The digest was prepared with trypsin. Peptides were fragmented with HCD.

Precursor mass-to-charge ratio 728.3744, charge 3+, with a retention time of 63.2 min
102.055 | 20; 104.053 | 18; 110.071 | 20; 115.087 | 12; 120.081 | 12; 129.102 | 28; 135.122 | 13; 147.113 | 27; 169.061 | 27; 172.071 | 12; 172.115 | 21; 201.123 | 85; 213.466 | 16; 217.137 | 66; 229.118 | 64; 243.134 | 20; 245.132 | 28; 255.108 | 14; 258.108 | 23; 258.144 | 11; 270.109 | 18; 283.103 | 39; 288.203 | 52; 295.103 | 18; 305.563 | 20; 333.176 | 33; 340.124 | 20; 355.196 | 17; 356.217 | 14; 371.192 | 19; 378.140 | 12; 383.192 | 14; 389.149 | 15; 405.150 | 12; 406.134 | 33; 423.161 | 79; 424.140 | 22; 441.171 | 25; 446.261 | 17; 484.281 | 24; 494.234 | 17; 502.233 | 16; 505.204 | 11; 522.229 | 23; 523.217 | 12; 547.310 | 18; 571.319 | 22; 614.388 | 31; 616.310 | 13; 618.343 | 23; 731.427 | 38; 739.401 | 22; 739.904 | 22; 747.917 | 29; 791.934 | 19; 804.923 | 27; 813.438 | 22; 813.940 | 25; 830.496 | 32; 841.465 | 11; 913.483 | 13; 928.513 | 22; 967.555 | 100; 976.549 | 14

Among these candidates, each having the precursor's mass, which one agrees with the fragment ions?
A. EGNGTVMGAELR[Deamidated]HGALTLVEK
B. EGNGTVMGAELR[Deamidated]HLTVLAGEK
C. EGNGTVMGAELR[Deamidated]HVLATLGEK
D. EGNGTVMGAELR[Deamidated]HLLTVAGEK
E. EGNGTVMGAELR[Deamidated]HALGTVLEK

C

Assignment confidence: 0.90
Assignments: y1 +K at 147.113 | y3 +GE at 333.176 | y4 +L at 446.261 | y5 +T at 547.310 | y6 +A at 618.343 | y7 +L at 731.427 | y8 +V at 830.496 | y9 +H at 967.555 | y9^2 at 484.281 | y14^2 at 747.917 | y15^2 +M at 813.438 | y1-H2O at 129.102 | y2-H2O at 258.144 | y14-NH3^2 at 739.401 | y15-NH3^2 at 804.923 | b2-H2O at 169.061 | b3-H2O at 283.103 | b4-H2O at 340.124 | b5-H2O at 441.171 | a1 at 102.055 | GAE internal at 258.108 | GAEL internal at 371.192 | MGAE internal at 389.149 | imm(M) at 104.053 | imm(H) at 110.071 | y14-NH3^2 iso1 at 739.904 | y15^2 iso1 at 813.940